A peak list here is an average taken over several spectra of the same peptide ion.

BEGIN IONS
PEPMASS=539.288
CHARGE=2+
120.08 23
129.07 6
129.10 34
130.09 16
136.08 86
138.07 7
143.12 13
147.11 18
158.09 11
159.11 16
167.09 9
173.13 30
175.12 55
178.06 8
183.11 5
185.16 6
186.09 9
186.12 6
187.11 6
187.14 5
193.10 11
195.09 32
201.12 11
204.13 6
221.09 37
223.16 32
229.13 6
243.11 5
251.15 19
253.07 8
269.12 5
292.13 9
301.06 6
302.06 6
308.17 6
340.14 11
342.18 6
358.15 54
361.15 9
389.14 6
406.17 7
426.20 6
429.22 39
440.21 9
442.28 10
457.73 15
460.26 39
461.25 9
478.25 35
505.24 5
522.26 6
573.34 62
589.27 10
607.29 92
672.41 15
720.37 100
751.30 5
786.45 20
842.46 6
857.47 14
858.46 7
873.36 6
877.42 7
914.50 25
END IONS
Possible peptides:
1. YGANVIGVER, 99%
Elemental formula: C47H76N14O15
Calculated mass: 1076.5615 Da
Share of listed intensity explained: 34%
Cleavages seen: 7 of 9
From protein: Uncharacterized transporter YfbS (yfbS, P0AFU2)
Residues the ladder does not order: G7-E9
Peak assignments:
175.12  y1+
460.26  y4+
573.34  y5+
672.41  y6+
786.45  y7+
857.47  y8+
914.50  y9+
221.09  b2+
292.13  b3+
406.17  b4+
505.24  b5+
158.09  y1-NH3+
389.14  b4-NH3+
193.10  a2+
243.11  int(GAN)
342.18  int(GANV)
136.08  Y immonium

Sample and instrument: The origin of the sample is Escherichia coli. The data were collected using HCD fragmentation.